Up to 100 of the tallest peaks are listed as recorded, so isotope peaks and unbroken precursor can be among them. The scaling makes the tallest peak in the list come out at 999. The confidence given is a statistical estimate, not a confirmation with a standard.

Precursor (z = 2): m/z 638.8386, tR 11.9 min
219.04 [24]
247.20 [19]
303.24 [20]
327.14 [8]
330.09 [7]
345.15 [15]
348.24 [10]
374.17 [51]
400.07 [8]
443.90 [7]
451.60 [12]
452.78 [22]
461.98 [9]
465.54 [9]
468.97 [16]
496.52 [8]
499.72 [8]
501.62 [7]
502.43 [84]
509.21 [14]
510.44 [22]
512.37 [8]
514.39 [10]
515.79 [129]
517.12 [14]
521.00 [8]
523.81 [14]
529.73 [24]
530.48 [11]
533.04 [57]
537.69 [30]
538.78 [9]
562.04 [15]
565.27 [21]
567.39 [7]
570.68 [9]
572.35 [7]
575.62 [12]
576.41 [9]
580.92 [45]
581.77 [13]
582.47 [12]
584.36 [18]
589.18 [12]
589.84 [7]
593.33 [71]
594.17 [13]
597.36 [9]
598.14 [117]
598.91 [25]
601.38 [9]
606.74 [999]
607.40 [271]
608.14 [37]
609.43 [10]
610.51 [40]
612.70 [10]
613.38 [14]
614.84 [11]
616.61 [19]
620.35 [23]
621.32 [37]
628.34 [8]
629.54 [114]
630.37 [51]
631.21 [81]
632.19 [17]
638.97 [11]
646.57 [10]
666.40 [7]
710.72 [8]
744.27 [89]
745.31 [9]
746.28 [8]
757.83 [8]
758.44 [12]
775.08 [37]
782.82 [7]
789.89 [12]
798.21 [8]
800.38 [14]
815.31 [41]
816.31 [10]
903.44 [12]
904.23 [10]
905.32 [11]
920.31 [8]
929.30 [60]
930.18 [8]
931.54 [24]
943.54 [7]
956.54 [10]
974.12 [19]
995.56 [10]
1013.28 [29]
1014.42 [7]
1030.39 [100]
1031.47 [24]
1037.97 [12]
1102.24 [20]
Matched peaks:
- y3 +AQR, 374.17
- y5 +EK, 631.21
- y6 +I, 744.27
- y7 +A, 815.31
- y8 +N, 929.30
- y9 +T, 1030.39
- y9^2+, 515.79
- y10^2+ +V, 565.27
- b5, 533.04
- b7 +IE, 775.08
- a2, 219.04
- prec-18^2+, 629.54
- y5 13C, 632.19
- y6 13C, 745.31
- y7 13C, 816.31
- y8 13C, 930.18
- y9 13C, 1031.47
Hits:
1. M[Oxidation]VTNAIEKAQR (firm, 99%)
Modified residues: oxidation on M1
Theoretical neutral mass: 1275.6605 Da
Precursor mass error: +1.7 ppm
Intensity explained: 25%
Cleavages seen: 8 of 10
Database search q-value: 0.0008
Order not fixed by the main ion series: A9-R11

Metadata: Proteins were cut into peptides with trypsin. The measurements used LTQ Orbitrap as the mass spectrometer and CID for fragmentation. Fragment tolerance: 0.5 m/z.